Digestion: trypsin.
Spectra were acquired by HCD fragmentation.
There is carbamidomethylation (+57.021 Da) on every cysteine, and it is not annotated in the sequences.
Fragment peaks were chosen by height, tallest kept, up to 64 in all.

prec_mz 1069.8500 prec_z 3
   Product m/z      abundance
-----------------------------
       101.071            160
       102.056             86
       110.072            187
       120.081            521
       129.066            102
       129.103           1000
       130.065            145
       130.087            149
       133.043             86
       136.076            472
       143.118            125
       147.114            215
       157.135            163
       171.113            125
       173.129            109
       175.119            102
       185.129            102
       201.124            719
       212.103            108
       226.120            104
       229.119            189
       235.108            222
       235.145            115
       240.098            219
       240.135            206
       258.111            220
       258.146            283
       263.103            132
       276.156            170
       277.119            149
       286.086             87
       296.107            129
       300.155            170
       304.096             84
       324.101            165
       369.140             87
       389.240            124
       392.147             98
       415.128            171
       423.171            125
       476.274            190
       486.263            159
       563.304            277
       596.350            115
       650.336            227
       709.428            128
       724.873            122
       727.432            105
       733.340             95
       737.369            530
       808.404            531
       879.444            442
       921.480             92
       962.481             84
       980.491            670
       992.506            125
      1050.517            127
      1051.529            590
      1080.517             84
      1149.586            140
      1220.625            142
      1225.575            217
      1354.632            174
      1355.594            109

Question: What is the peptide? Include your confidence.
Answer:
1) DIKEKLCYVALDFEQEM[Oxidation]ATVASSSSLEK [99%]

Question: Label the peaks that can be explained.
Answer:
129.103: y(1)-H2O
201.124: a(2)
808.404: y(8)
737.369: y(7)
120.081: imm(F)
136.076: imm(Y)
258.146: y(2)-H2O
563.304: y(5)
650.336: y(6)
235.108: internal DF-CO
258.111: internal EQ
240.098: internal EQ-H2O
147.114: y(1)
476.274: y(4)
229.119: b(2)
300.155: internal ALD
276.156: y(2)
324.101: internal CY
157.135: internal AL-CO
101.071: imm(Q)
486.263: b(4)
130.087: y(1)-NH3
277.119: internal FE
1220.625: b(10)
1149.586: b(9)
263.103: internal DF
296.107: internal CY-CO
709.428: b(6)-H2O
1050.517: b(8)
423.171: internal CYV
171.113: internal VA
143.118: internal VA-CO
389.240: y(3)
724.873: b(12)^2+
596.350: b(5)-H2O
727.432: b(6)
185.129: internal AL
392.147: internal DFE
733.340: y(14)-H2O^2+
133.043: imm(C(cam))
102.056: imm(E)

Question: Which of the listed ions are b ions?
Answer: b2, b4, b6, b8, b9, b10 and b12.

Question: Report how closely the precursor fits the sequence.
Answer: theoretical_mz=1069.8527; error=-2.5 ppm.